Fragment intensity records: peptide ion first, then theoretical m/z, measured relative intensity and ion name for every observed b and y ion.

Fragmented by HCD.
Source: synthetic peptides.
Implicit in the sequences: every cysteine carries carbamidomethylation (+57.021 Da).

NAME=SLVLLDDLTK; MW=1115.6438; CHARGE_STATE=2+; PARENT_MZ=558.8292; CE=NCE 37
|ProductMz|Intensity|Ion|
|---:|---:|---:|
|201.123|100|b2|
|817.467|56|y7|
|704.383|53|y6|
|916.535|32|y8|
|248.160|27|y2|
|300.192|26|b3|
|591.298|26|y5|
|476.271|21|y4|
|361.245|15|y3|
|147.113|10|y1|
|413.276|2|b4|
|641.387|2|b6|

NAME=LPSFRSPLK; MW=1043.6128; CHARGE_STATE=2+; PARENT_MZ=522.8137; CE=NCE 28
|ProductMz|Intensity|Ion|
|---:|---:|---:|
|466.272|100|y8(2+)|
|834.483|20|y7|
|931.536|12|y8|
|898.515|11|b8|
|147.113|10|y1|
|785.430|5|b7|
|211.144|4|b2|
|417.745|4|y7(2+)|
|393.219|3|b7(2+)|
|747.451|3|y6|
|449.761|2|b8(2+)|
|688.378|2|b6|
|357.250|1|y3|
|444.282|1|y4|
|600.383|1|y5|

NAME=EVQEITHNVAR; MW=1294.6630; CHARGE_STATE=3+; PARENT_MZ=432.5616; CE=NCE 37
|ProductMz|Intensity|Ion|
|---:|---:|---:|
|459.267|100|y4|
|298.667|64|y5(2+)|
|697.374|64|y6|
|596.326|57|y5|
|175.119|34|y1|
|349.191|34|y6(2+)|
|345.224|24|y3|
|810.458|20|y7|
|246.156|18|y2|
|525.764|13|b9(2+)|
|939.501|5|y8|
|405.733|4|y7(2+)|
|357.177|1|b3|

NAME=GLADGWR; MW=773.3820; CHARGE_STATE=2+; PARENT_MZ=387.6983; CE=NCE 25
|ProductMz|Intensity|Ion|
|---:|---:|---:|
|604.284|100|y5|
|418.220|33|y3|
|171.113|31|b2|
|533.247|30|y4|
|242.150|4|b3|
|175.119|3|y1|
|302.646|2|y5(2+)|
|359.188|1|y6(2+)|
|361.198|1|y2|

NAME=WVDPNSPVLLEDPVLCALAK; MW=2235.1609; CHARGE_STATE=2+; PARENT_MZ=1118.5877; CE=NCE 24
|ProductMz|Intensity|Ion|
|---:|---:|---:|
|918.500|100|y17(2+)|
|976.014|55|y18(2+)|
|1537.866|40|y14|
|871.507|33|y8|
|1115.577|33|y10|
|1228.661|31|y11|
|699.310|29|b6|
|1341.745|21|y12|
|895.431|17|b8|
|986.534|17|y9|
|1008.515|14|b9|
|1121.599|12|b10|
|401.182|10|b3|
|562.302|10|y5|
|1365.668|10|b12|
|218.150|7|y2|
|402.271|7|y4|
|1250.642|7|b11|
|1624.898|7|y15|
|331.234|5|y3|
|612.278|5|b5|
|675.386|5|y6|
|769.437|5|y14(2+)|
|812.953|5|y15(2+)|
|1835.994|5|y17|
|147.113|2|y1|
|286.155|2|b2|
|1025.548|2|y19(2+)|
|1440.813|2|y13|

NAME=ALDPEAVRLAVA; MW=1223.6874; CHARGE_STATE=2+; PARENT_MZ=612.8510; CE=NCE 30
|ProductMz|Intensity|Ion|
|---:|---:|---:|
|463.277|100|y9(2+)|
|925.547|79|y9|
|185.128|36|b2|
|300.155|31|b3|
|1040.573|30|y10|
|699.451|25|y7|
|828.494|16|y8|
|189.123|14|y2|
|426.732|14|b8(2+)|
|852.457|14|b8|
|628.414|13|y6|
|529.346|11|y5|
|1036.579|11|b10|
|518.793|4|b10(2+)|
|520.790|4|y10(2+)|
|397.208|2|b4|
|483.274|2|b9(2+)|
|568.327|2|b11(2+)|
|597.288|2|b6|
|696.356|2|b7|
|965.541|2|b9|
|526.251|1|b5|